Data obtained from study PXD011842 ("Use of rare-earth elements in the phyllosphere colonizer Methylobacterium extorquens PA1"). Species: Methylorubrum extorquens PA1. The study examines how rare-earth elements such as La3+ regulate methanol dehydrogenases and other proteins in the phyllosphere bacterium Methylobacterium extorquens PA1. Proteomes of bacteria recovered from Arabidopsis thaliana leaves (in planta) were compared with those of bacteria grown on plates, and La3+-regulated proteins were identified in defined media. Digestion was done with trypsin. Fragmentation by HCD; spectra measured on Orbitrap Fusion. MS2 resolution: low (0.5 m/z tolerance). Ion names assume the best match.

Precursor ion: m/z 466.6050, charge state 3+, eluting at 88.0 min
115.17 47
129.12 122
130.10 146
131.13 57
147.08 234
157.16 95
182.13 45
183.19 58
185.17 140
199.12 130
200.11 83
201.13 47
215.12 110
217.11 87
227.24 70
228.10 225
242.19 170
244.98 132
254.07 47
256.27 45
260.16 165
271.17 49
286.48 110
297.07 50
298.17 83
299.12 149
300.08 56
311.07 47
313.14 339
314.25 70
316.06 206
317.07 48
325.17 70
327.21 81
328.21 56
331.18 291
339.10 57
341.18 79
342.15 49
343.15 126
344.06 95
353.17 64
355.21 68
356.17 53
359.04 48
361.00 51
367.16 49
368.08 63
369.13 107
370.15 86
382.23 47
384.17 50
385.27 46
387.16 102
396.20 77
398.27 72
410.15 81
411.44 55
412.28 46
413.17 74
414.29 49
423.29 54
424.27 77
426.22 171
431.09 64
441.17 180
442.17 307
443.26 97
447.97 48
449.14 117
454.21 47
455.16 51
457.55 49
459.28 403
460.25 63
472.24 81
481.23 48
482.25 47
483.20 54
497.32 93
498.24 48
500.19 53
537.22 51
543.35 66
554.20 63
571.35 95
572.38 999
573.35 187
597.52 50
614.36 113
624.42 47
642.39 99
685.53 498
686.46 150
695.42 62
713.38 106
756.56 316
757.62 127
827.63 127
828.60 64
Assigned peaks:
* 147.08 = y1 +K
* 260.16 = y2 +L
* 331.18 = y3 +A
* 459.28 = y4 +Q
* 572.38 = y5 +L
* 685.53 = y6 +L
* 756.56 = y7 +A
* 827.63 = y8 +A
* 228.10 = b3 +GGL
* 327.21 = b4 +V
* 442.17 = b5 +D
* 571.35 = b6 +E
* 713.38 = b8 +AA
* 129.12 = y1-18
* 130.10 = y1-17
* 242.19 = y2-18
* 313.14 = y3-18 or b7-18^2
* 642.39 = y12^2 or b7
* 443.26 = b5 isotope
* 460.25 = y4 isotope
* 573.35 = y5 isotope
* 686.46 = y6 isotope
* 757.62 = y7 isotope
* 828.60 = y8 isotope
ID: GGLVDEAALLQALK (prob. 0.99)
Mods: none; Chemical formula: C62H108N16O20; Theoretical neutral mass: 1396.7926 Da; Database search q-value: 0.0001; Observed mass: 1396.793 Da; Residues the ladder does not order: G1-L3